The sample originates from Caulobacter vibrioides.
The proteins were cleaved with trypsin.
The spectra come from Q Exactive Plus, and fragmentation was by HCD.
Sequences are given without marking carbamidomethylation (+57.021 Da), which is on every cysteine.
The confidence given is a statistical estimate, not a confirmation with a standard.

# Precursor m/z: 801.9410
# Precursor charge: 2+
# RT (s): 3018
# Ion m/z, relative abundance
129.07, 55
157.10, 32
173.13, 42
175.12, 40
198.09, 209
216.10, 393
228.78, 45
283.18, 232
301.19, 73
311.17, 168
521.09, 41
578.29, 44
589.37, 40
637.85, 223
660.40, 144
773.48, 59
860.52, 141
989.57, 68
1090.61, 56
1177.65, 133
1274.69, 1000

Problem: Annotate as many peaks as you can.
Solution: y1 = 175.12, y5 = 589.37, y6 = 660.40, y7 = 773.48, y8 = 860.52, y9 = 989.57, y10 = 1090.61, y11 = 1177.65, y12 = 1274.69, y12^2 = 637.85, b2 = 129.07, b3 = 216.10, b3-H2O = 198.09, b4-H2O = 311.17

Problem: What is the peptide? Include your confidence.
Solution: {"GASLPSTESLATTLVR": 0.99}

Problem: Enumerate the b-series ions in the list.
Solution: b2 and b3.

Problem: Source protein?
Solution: 2,3-bisphosphoglycerate-dependent phosphoglycerate mutase (gpmA, B8GYN6), residues 140 to 155.

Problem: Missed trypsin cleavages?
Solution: There are none.